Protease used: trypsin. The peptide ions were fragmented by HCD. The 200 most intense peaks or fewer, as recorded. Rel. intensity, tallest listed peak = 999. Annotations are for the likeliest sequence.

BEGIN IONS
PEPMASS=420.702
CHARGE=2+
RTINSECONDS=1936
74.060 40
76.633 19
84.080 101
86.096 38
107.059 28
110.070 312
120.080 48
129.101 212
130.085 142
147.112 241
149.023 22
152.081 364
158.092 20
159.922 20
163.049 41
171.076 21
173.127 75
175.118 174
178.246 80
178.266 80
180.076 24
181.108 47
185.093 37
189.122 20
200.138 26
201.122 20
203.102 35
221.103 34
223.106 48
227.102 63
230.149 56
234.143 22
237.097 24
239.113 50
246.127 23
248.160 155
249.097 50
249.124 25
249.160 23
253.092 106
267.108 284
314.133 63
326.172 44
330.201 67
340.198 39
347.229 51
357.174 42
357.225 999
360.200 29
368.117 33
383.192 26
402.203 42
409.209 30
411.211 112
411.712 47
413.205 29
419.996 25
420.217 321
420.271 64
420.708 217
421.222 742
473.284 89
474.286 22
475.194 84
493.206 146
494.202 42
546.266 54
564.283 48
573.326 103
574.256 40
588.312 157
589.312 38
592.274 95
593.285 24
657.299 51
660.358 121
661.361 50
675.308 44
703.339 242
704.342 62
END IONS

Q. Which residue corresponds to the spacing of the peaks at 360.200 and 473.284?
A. The two peaks differ by 113.084; this matches leucine or isoleucine (L/I), residue mass 113.084.

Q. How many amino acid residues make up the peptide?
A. Length: 7 residues.

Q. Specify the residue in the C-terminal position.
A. Arginine [R].

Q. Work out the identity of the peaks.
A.
- y1, 175.118
- y3, 360.200
- y4, 473.284
- y5, 588.312
- y6, 703.339
- b2, 253.092
- b3, 368.117
- y1-NH3, 158.092
- immonium L/I, 86.096
- immonium H, 110.070
- y4 13C, 474.286
- y5 13C, 589.312
- y6 13C, 704.342

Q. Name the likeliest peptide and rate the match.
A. HDDIANR (very strong, 98%)

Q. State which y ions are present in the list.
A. y1, y3, y4, y5 and y6.

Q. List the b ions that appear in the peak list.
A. b2 and b3.